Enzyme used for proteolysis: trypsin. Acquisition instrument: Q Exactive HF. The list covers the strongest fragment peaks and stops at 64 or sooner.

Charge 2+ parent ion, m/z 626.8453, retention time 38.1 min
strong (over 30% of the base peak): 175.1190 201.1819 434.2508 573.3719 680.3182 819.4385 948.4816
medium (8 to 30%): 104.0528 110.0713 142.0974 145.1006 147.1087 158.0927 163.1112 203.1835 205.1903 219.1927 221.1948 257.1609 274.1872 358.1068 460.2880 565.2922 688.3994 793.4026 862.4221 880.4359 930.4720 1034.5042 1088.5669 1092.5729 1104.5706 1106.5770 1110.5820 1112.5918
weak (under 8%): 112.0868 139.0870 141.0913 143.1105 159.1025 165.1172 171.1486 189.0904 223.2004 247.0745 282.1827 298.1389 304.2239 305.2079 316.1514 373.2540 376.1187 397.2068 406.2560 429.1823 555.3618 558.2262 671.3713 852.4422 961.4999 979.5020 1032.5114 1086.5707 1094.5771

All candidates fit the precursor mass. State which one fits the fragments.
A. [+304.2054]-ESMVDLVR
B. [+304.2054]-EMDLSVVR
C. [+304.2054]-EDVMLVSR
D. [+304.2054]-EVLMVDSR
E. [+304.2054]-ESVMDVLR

Final answer: B, [+304.2054]-EMDLSVVR. Matched b and y fragment ions: 5 for A, 13 for B, 3 for C, 3 for D and 3 for E.

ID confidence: confident
Peak annotations:
M immonium: 104.0528
R-NH3 immonium: 112.0868
y1-NH3+: 158.0927
y1+: 175.1190
internal MD: 247.0745
y2-NH3+: 257.1609
y2+: 274.1872
internal DLS-H2O: 298.1389
internal DLS: 316.1514
y3+: 373.2540
a1+: 406.2560
b1+: 434.2508
y4+: 460.2880
y5-H2O+: 555.3618
b2+: 565.2922
y5+: 573.3719
y6-NH3+: 671.3713
b3+: 680.3182
y6+: 688.3994
b4+: 793.4026
y7+: 819.4385
a5+: 852.4422
b5-H2O+: 862.4221
b5+: 880.4359
b6-H2O+: 961.4999
b6+: 979.5020